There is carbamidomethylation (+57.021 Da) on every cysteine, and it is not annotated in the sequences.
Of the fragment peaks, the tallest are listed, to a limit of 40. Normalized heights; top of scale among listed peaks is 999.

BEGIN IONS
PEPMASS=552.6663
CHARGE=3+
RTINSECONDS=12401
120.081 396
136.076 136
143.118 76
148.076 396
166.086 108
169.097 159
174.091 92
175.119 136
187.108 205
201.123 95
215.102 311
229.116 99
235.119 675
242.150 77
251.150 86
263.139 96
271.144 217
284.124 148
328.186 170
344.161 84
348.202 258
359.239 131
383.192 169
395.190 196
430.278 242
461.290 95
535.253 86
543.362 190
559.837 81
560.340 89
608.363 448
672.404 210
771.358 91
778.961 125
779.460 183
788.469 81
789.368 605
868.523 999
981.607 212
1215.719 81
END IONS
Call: VDLLPHLPVELAAIR, 0.99
Mods: none | Chemical formula: C77H130N20O20 | Precursor mass error: +0.0 ppm | Bond coverage: 12 of 14
What each peak is:
- y1, 175.119
- y3, 359.239
- y4, 430.278
- y5, 543.362
- y6, 672.404
- y8, 868.523
- y9, 981.607
- y10++, 559.837
- y11, 1215.719
- y11++, 608.363
- y14++, 778.961
- b2, 215.102
- b3, 328.186
- b7, 788.469
- a2, 187.108
- internal-DL-CO, 201.123
- internal-DL, 229.116
- internal-PH, 235.119
- internal-HL, 251.150
- internal-LPH, 348.202
- internal-LLPH, 461.290
- y10++ isotope, 560.340
- y14++ isotope, 779.460

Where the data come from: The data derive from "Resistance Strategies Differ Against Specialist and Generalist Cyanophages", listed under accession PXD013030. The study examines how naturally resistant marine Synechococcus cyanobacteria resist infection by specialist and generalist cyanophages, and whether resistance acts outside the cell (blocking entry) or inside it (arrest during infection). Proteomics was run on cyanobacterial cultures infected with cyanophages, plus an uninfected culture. Recorded for this sample: organism: Synechococcus; treatment: cyanophage infection. Digestion was done with trypsin. Data were collected with HCD fragmentation on Q Exactive.